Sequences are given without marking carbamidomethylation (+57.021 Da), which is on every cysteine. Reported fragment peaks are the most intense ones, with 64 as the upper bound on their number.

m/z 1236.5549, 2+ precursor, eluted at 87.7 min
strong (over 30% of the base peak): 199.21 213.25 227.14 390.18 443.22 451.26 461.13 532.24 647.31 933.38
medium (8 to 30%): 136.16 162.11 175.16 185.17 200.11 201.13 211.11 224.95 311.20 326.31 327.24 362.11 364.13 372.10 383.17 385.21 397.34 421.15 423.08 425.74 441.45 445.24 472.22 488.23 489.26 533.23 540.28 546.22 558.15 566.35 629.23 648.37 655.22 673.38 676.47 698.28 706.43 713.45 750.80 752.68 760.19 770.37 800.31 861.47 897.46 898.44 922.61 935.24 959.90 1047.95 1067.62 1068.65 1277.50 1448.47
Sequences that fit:
1) [+26.0157]-EAYAADITYGTNNEYGFDYLR (prob. 0.90)
Calculated monoisotopic mass: 2471.0917 Da; Precursor mass error: +1.4 ppm; Intensity explained: 58%; Bond coverage: 12 of 20; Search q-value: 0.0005; Neutral mass: 2471.095 Da; Residues the ladder does not order: E1-A2, I7-T8, Y9-E14, Y19-L20
Fragment assignments: 175.16: y1, 451.26: y3, 566.35: y4, 713.45: y5, 770.37: y6, 933.38: y7, 227.14: b2, 390.18: b3, 461.13: b4, 532.24: b5, 647.31: b6, 861.47: b8, 372.10: b3-18, 443.22: b4-18, 629.23: b6-18, 199.21: a2, 362.11: a3, 136.16: Imm-Y, 533.23: b5 M+1, 648.37: b6 M+1

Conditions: Source species: Salmonella phage SPN3US. Sample conditions: material: cells; medium: M9CA medium with glucose. Protein cleavage by trypsin. Note that the instrument was Orbitrap Fusion Lumos. Low-resolution MS/MS; allow 0.5 m/z on fragment masses.